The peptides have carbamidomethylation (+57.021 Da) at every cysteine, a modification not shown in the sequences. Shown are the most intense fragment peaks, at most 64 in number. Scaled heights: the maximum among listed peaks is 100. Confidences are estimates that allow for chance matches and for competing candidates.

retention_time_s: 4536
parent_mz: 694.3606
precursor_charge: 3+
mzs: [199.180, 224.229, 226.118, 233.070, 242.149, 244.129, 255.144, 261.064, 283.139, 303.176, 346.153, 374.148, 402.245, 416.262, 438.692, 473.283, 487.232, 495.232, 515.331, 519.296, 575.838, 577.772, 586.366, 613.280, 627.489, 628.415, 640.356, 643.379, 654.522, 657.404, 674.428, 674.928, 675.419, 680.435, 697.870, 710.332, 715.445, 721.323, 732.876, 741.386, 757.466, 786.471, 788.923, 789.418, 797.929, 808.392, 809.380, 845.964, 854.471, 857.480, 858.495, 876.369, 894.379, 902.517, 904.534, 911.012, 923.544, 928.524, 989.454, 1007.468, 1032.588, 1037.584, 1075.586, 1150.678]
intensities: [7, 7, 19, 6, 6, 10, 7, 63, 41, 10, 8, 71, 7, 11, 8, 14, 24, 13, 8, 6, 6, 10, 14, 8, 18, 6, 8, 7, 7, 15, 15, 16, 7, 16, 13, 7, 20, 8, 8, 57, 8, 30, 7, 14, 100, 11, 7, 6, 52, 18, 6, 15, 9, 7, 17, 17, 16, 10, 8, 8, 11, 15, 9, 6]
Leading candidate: (+43.01)-GCLILSDELNHASLVLGAR, probability 99%
Share of listed intensity explained: 55%
Interpreted peaks: 233.070 is a2 | 242.149 is int LGA | 261.064 is b2 | 303.176 is y3 | 346.153 is a3 | 374.148 is b3 | 416.262 is y4 | 487.232 is b4 | 515.331 is y5 | 519.296 is y10²⁺ | 575.838 is y11²⁺ | 628.415 is y6 | 640.356 is y12²⁺ | 697.870 is y13²⁺ | 715.445 is y7 | 732.876 is y14-NH3²⁺ | 741.386 is y14²⁺ | 788.923 is y15-H2O²⁺ | 789.418 is y15-NH3²⁺ | 797.929 is y15²⁺ | 845.964 is y16-NH3²⁺ | 854.471 is y16²⁺ | 911.012 is y17²⁺ | 923.544 is y9 | 1037.584 is y10 | 1150.678 is y11

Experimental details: The material is from Homo sapiens. Conditions of this sample: strain: BT-474; material: cultured breast cancer cells; extract: full proteome, hydrophilic strong anion exchange fractionation; fraction: 8. Protease for the digest: trypsin. Fragment ions were generated by HCD.